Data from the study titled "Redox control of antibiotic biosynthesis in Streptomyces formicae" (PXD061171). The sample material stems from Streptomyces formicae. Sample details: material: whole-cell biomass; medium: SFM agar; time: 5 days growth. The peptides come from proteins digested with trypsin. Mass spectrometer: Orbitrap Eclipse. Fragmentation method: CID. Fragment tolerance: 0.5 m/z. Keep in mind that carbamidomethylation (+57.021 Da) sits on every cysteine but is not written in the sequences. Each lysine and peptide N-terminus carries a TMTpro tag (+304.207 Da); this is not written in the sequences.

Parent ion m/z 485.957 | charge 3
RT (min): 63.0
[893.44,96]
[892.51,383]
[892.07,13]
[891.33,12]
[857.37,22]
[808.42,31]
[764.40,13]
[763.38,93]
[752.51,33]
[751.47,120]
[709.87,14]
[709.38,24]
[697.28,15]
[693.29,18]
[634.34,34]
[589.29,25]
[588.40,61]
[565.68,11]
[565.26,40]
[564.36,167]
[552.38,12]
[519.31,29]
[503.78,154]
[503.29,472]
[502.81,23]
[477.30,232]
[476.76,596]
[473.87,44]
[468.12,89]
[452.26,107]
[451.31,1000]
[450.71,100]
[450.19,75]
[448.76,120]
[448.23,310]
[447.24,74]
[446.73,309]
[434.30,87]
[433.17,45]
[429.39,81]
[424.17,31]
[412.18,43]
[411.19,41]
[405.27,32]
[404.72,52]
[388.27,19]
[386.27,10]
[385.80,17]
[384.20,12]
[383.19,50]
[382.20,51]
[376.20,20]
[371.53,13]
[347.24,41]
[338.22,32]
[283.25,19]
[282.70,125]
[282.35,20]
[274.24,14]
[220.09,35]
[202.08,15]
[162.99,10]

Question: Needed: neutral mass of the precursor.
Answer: M = (m/z − 1.00728) × 3 = 1454.849 Da.

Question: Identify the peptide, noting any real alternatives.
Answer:
- LTDEELK (99%)

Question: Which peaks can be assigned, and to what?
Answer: 282.70 is y2++, 347.24 is y3++, 382.20 is b4++, 434.30 is y1-NH3+, 446.73 is b5++, 451.31 is y1+, 452.26 is y1+ M+1, 503.29 is b6++, 519.31 is b2+, 564.36 is y2+, 565.26 is y2+ M+1, 634.34 is b3+, 763.38 is b4+, 764.40 is b4+ M+1, 892.51 is b5+, 893.44 is b5+ M+1